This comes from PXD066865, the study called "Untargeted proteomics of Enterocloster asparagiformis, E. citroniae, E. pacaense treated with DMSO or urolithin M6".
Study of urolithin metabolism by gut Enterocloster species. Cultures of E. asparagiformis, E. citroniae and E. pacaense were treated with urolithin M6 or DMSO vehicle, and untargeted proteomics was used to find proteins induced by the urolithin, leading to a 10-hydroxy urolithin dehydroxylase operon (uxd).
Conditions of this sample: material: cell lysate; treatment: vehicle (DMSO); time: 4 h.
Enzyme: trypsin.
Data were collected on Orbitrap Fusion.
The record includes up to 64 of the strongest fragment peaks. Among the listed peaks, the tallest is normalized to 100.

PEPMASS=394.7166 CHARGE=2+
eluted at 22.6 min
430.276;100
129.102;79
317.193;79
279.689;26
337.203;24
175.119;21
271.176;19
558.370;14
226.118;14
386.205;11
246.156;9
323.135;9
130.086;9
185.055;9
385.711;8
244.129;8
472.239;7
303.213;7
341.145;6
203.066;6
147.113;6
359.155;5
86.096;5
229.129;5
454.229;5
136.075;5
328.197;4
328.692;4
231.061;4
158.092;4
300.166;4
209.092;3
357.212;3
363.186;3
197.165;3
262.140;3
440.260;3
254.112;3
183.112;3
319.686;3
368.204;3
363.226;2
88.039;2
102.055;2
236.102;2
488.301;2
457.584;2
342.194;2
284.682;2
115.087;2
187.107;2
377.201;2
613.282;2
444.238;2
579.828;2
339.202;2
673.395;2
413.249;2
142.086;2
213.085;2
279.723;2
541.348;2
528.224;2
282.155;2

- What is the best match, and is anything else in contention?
  DDKIAAR
Match confidence: 99%

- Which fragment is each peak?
  86.096 = Imm-L/I; 88.039 = a(1); 158.092 = y(1)-17; 175.119 = y(1); 203.066 = a(2); 229.129 = y(2)-17; 231.061 = b(2); 244.129 = int(DK); 246.156 = y(2); 271.176 = y(5)-17^2; 279.689 = y(5)^2; 300.166 = y(3)-17; 317.193 = y(3); 328.197 = y(6)-18^2; 328.692 = y(6)-17^2; 337.203 = y(6)^2; 341.145 = b(3)-18; 357.212 = int(DKI); 359.155 = b(3); 385.711 = precursor-18^2; 386.205 = precursor-17^2; 413.249 = y(4)-17; 430.276 = y(4); 454.229 = b(4)-18; 472.239 = b(4); 541.348 = y(5)-17; 558.370 = y(5); 673.395 = y(6)

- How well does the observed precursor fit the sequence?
  From the calculated m/z, 394.7167, an error of -0.2 ppm follows.